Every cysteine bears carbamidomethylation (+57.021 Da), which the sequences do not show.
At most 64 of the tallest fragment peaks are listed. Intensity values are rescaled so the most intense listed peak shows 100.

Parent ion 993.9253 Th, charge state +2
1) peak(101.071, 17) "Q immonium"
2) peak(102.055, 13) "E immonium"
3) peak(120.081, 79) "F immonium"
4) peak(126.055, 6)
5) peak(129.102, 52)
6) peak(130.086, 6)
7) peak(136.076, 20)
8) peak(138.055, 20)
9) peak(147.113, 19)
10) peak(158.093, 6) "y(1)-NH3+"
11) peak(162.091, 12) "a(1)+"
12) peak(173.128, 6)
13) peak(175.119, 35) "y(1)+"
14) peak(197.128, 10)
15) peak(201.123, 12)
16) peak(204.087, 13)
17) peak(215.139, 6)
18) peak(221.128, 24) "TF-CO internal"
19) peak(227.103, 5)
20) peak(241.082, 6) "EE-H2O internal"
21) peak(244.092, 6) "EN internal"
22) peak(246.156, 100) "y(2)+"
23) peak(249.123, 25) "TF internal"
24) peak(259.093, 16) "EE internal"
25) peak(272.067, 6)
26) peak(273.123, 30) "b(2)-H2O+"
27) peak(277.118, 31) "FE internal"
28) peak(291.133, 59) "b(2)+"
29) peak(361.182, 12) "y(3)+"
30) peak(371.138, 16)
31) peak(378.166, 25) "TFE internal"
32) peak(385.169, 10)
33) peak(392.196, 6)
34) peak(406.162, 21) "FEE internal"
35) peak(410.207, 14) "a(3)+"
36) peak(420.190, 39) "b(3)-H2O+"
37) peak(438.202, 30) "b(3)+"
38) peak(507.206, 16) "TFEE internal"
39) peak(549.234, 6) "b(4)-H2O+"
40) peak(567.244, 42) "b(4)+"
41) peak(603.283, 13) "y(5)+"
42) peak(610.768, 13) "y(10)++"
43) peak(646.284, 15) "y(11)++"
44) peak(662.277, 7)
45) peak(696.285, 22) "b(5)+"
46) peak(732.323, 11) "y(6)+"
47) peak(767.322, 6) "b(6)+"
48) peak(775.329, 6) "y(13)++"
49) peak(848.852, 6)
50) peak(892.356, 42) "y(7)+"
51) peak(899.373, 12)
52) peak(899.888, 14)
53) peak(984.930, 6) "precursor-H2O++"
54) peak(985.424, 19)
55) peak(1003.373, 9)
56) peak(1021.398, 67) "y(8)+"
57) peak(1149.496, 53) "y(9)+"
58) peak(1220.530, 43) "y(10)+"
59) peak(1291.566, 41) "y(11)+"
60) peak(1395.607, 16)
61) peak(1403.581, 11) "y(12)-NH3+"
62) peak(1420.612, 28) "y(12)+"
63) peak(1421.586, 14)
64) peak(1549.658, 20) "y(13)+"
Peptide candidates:
- [Acetyl]-FTFEEAAKECENQDAR (99%)
Formula: C83H123N23O32S
Precursor error: -3.3 ppm
Intensity explained: 77%
Cleavages seen: 13 of 15
Source protein: Versican core protein (VCAN, P13611)
Residues: 261-276
Precursor neutral mass: 1985.836 Da

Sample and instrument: Sampled organism(s): Homo sapiens. Conditions of this sample: run type: fraction series; material: post-mortem brain tissue; clinical group: dementia; fraction: ERLIC fraction 12. Proteolytic enzyme: trypsin. Fragmentation mode: HCD.